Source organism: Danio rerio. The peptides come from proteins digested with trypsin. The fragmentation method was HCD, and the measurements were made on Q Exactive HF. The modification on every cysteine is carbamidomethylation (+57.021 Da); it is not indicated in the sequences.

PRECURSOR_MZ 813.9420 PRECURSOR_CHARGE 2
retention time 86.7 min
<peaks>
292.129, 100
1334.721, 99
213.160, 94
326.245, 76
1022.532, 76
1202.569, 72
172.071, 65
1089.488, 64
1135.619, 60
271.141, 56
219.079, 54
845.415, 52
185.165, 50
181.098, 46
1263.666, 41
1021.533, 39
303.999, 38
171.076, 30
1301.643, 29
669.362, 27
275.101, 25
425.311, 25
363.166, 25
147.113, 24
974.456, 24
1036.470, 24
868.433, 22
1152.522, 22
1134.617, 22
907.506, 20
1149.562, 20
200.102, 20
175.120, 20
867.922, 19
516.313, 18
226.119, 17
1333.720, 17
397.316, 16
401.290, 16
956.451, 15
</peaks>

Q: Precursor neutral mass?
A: (m/z − 1.00728) × 2 = 1625.869 Da.

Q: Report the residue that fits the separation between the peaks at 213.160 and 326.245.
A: Measured gap 113.085 versus residue mass 113.084: a match to leucine or isoleucine (L/I).

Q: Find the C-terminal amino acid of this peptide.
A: Lysine (K)

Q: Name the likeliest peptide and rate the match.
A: VLLVIDEPQTDWAK - 99%

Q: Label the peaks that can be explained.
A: 147.113 y1, 185.165 a2, 213.160 b2, 326.245 b3, 397.316 a4, 425.311 b4, 845.415 y7, 956.451 y8-H2O, 974.456 y8, 1089.488 y9, 1202.569 y10, 1301.643 y11

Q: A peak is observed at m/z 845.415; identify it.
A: The ion at m/z 845.415 is y7, corresponding to the last 7 residues (PQTDWAK), charge 1+.

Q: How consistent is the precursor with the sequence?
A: Calculation gives m/z 813.9405, hence an error of +1.8 ppm.

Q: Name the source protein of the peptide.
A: Synapsin-3 (syn3, A0AB13A795), residues 116 to 129.